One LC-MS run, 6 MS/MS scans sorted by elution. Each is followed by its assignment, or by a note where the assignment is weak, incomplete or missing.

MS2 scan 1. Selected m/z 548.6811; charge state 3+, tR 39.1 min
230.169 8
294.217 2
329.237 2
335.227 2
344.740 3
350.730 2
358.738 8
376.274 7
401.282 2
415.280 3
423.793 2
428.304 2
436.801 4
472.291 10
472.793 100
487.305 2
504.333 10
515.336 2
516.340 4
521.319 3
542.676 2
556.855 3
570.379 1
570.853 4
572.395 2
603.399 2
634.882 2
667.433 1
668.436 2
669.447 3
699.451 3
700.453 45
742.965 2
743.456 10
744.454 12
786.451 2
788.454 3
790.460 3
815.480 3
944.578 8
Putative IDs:
1) (+229.16)-K(+229.16)DLEPVGAK(+229.16) (confidence 70%)
2) anything else (confidence 30%)
Assigned peaks: 472.793 is b4++; 700.453 is y5; 504.333 is y3; 230.169 is cleaved tag; 944.578 is b4; 376.274 is y1; 570.853 is b6++; 521.319 is b5++; 603.399 is y4; 542.676 is prec-H2O+++; 487.305 is y3-NH3; 634.882 is b8++; 350.730 is y5++; 294.217 is b1++

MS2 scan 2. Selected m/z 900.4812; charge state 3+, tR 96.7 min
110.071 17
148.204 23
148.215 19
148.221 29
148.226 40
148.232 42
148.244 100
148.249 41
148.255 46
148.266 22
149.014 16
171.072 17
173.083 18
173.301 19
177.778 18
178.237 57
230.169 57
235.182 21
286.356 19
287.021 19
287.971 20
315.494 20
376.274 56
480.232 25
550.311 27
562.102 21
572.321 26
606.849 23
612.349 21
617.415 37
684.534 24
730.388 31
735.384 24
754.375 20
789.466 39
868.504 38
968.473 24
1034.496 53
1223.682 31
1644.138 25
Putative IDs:
1) (+229.16)-SGTTNESGALSLEPSHIGDLQK(+229.16) (confidence 60%)
2) anything else (confidence 40%)
Assigned peaks: 230.169 is cleaved tag; 376.274 is y1; 1034.496 is b9; 789.466 is y5; 617.415 is y3; 1223.682 is y9; 612.349 is y9++; 110.071 is immonium H

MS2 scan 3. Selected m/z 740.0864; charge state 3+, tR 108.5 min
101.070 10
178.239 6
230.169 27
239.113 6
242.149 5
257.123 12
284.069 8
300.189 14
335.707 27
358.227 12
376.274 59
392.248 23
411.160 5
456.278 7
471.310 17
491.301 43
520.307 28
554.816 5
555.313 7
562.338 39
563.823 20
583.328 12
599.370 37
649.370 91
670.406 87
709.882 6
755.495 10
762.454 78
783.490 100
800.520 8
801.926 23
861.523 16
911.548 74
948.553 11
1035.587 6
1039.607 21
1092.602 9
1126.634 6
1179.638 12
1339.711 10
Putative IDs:
1) (+229.16)-QLQALQQSGSSVLSADK(+229.16) (confidence 99%)
Molecular formula: C89[13C]8H166N24[15N]2O32; Theoretical neutral mass: 2217.2371 Da; Mass error: +0.1 ppm; Cleavages seen: 16 of 16; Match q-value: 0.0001
Assigned peaks: 783.490 is b5; 649.370 is y4; 670.406 is b4; 762.454 is y5; 911.548 is b6; 376.274 is y1; 491.301 is y2; 562.338 is y3; 599.370 is b3; 230.169 is cleaved tag; 801.926 is y14-NH3++; 1039.607 is b7; 471.310 is b2; 861.523 is y6; 300.189 is SVL internal; 358.227 is b1; 257.123 is QQ internal; 1179.638 is y10; 948.553 is y7; 101.070 is immonium Q; 1339.711 is b11-H2O; 755.495 is a5; 1092.602 is y9; 1035.587 is y8; 1126.634 is b8; 242.149 is LQ internal

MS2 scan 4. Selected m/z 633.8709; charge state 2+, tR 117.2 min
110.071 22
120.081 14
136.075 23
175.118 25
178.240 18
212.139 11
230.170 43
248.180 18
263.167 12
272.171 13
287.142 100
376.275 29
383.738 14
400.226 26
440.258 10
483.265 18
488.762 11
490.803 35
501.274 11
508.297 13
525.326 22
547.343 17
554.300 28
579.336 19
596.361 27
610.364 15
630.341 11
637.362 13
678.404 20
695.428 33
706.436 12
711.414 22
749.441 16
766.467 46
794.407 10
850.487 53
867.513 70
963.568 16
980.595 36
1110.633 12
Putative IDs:
1) (+42.01)-MLLTAVAPRPR (confidence 99%)
Molecular formula: C56H99N17O14S; Theoretical neutral mass: 1265.7278 Da; Mass error: -0.4 ppm; Cleavages seen: 9 of 10; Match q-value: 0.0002; Source protein: Sterol carrier protein 2 (SCP2, A0ABI7ZBT2); Organism: Felis catus
Assigned peaks: 287.142 is b2; 867.513 is y8; 850.487 is y8-NH3; 766.467 is y7; 980.595 is y9; 490.803 is y9++; 695.428 is y6; 554.300 is b5-H2O; 596.361 is y5; 400.226 is b3; 175.118 is y1; 525.326 is y4; 678.404 is y6-NH3; 579.336 is y5-NH3; 483.265 is b4-H2O; 547.343 is y10++; 963.568 is y9-NH3; 749.441 is y7-NH3; 383.738 is y7++; 272.171 is y2; 508.297 is y4-NH3; 501.274 is b4

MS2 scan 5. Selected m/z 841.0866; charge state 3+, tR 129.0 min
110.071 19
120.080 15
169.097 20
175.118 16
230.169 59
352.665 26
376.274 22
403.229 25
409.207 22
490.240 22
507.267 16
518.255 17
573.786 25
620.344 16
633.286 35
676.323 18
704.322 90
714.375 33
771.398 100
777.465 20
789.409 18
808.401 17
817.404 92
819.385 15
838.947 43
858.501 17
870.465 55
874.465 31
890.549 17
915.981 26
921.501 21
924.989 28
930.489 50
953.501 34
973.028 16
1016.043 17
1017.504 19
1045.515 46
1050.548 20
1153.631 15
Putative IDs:
1) (+229.16)-GGC(+57.02)EAILDTGTSLM(+15.99)VGPVDEVR (confidence 99%)
Molecular formula: C102[13C]4H178N27[15N]O38S2; Theoretical neutral mass: 2520.2403 Da; Mass error: -0.9 ppm; Cleavages seen: 12 of 21; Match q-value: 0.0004
Assigned peaks: 771.398 is y7; 817.404 is b6; 704.322 is b5; 230.169 is cleaved tag; 870.465 is y8; 930.489 is b7; 1045.515 is b8; 633.286 is b4; 953.501 is y9-CH4SO; 714.375 is y6; 403.229 is y3; 1017.504 is y9; 676.323 is a5; 789.409 is a6; 518.255 is y4; 175.118 is y1

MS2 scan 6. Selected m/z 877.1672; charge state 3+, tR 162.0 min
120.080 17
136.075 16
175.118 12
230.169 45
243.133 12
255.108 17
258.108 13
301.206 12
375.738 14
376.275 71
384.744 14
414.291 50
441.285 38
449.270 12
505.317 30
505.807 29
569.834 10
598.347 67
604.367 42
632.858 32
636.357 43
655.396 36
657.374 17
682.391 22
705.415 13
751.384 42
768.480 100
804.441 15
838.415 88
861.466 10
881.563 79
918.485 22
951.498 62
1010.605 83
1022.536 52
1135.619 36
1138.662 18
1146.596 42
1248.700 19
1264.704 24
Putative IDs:
1) (+229.16)-ALPGSLLEQGSVILALSDMEK(+229.16) (confidence 99%)
Molecular formula: C111[13C]8H203N25[15N]2O36S; Theoretical neutral mass: 2628.4814 Da; Mass error: -0.6 ppm; Cleavages seen: 16 of 20; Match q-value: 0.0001; Source protein: Coiled-coil domain containing 51 (CCDC51, A0ABI8ALV5); Organism: Felis catus
Assigned peaks: 768.480 is b6; 838.415 is y5; 1010.605 is b8; 881.563 is b7; 376.275 is y1; 951.498 is y6; 1022.536 is y7; 414.291 is b2; 230.169 is cleaved tag; 636.357 is y3; 751.384 is y4; 1135.619 is y8; 655.396 is b5; 505.317 is y2; 1264.704 is b11-H2O; 1248.700 is y9; 1138.662 is b9; 258.108 is EQ internal; 243.133 is LE internal; 301.206 is b1

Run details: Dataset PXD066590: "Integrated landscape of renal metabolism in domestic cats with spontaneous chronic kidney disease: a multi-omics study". Sample organism: Felis catus. The sample: material: kidney cortex. For digestion, trypsin was used. Analysis was carried out on Orbitrap Fusion Lumos.